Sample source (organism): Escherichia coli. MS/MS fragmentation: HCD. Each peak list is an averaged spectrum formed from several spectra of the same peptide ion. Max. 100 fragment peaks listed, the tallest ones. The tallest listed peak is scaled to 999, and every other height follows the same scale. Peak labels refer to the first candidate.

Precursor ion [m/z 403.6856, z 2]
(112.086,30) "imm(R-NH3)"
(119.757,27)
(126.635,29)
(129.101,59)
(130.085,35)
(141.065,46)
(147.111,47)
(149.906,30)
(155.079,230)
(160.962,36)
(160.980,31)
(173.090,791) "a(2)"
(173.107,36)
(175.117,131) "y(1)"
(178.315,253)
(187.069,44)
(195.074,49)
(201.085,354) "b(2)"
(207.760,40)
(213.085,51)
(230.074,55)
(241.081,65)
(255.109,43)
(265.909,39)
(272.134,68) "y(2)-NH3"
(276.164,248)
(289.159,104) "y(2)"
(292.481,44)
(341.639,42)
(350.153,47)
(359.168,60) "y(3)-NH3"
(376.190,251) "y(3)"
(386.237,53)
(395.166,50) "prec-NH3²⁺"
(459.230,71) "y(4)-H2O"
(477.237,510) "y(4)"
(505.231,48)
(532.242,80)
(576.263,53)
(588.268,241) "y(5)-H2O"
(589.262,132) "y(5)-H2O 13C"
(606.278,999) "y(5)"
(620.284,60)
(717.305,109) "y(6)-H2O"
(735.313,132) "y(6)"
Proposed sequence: AEETSNR
Chance of being right: 0.99
Molecular formula: C30H51N11O15 | Order not fixed by the main ion series: none